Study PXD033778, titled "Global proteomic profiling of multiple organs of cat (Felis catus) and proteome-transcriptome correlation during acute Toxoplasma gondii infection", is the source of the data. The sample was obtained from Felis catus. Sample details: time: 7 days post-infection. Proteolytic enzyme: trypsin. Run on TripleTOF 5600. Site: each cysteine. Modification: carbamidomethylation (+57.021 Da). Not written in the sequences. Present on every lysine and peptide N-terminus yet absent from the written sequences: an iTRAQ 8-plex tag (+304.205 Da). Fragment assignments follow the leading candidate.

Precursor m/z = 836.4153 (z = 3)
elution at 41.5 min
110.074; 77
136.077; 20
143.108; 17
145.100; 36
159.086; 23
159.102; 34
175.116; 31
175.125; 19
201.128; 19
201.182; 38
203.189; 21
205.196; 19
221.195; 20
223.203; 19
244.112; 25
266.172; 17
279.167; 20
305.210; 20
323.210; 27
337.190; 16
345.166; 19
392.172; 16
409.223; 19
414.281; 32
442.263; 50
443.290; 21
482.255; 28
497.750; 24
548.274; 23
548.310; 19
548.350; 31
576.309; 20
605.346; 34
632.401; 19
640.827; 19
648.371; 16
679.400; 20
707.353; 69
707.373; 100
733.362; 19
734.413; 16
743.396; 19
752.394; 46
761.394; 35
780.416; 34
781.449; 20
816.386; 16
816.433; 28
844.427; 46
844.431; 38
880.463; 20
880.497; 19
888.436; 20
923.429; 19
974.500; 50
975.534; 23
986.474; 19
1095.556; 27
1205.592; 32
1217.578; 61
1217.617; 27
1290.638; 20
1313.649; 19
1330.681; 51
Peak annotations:
175.12	y1+
780.42	y6+
974.50	y8+
1217.58	y10+
1330.68	y11+
707.37	b3+
844.43	b4+
1290.64	b7+
1313.65	y11-NH3+
136.08	imm. Y
305.21	whole tag
Candidates:
#1 TWDHFWLNEGHTVYLER | 0.90
Precursor error: -3.8 ppm; Bonds covered: 7 of 16; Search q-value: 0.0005; From protein: Leukotriene A(4) hydrolase (LTA4H, A0ABI7XWI5); Species: Felis catus; Residues the ladder does not order: T1-D3, F5-W6, N8-E9, G10-H11, T12-E16